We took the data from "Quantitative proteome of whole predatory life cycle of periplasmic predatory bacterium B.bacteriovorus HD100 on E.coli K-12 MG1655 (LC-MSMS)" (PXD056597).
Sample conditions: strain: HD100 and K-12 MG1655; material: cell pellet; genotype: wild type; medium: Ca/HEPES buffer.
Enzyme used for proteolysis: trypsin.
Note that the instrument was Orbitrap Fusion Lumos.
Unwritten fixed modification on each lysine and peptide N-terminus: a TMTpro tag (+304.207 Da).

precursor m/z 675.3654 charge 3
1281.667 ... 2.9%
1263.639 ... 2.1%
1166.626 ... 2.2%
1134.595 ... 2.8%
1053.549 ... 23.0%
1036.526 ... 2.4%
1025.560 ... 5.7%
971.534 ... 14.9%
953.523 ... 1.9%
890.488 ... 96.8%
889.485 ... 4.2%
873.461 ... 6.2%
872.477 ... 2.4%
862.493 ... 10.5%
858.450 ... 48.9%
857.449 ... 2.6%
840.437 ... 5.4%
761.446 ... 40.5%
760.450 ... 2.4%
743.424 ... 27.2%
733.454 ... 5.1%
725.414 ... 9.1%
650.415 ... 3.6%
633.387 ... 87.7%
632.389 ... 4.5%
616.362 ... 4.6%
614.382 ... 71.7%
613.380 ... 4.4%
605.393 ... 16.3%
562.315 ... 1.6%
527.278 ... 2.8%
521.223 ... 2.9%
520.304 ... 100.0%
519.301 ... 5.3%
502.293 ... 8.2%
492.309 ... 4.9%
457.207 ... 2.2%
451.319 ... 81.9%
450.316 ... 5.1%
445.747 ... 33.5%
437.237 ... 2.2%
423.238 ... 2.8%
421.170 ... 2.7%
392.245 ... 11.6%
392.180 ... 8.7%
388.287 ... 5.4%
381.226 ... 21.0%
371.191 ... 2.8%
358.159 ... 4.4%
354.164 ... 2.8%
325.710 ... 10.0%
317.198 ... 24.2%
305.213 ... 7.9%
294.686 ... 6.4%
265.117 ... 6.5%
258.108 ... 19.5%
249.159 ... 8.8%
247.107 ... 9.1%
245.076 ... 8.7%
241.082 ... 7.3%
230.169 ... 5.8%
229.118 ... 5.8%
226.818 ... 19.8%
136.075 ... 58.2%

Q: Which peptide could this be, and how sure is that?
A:
- SQIQEYLDEYK, probability 99%

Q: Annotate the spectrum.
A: 136.075 [imm(Y)]; 229.118 [internal LD]; 245.076 [internal DE]; 258.108 [internal QE]; 305.213 [whole tag]; 358.159 [internal LDE]; 371.191 [internal IQE]; 392.180 [internal YLD]; 392.245 [b(1)]; 421.170 [internal QEY]; 451.319 [y(1)]; 492.309 [a(2)]; 502.293 [b(2)-H2O]; 520.304 [b(2)]; 521.223 [internal EYLD]; 605.393 [a(3)]; 614.382 [y(2)]; 616.362 [b(3)-NH3]; 633.387 [b(3)]; 725.414 [y(3)-H2O]; 733.454 [a(4)]; 743.424 [y(3)]; 761.446 [b(4)]; 840.437 [y(4)-H2O]; 858.450 [y(4)]; 862.493 [a(5)]; 872.477 [b(5)-H2O]; 873.461 [b(5)-NH3]; 890.488 [b(5)]; 953.523 [y(5)-H2O]; 971.534 [y(5)]; 1025.560 [a(6)]; 1036.526 [b(6)-NH3]; 1053.549 [b(6)]; 1134.595 [y(6)]; 1166.626 [b(7)]; 1263.639 [y(7)]; 1281.667 [b(8)]

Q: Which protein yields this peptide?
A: 4-hydroxyphenylpyruvate dioxygenase (Bd3543, Q6MHJ8), residues 224 to 234.

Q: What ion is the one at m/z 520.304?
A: m/z 520.304 corresponds to b(2), i.e. the first 2 residues (SQ), charge 1+.

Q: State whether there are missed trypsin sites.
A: None.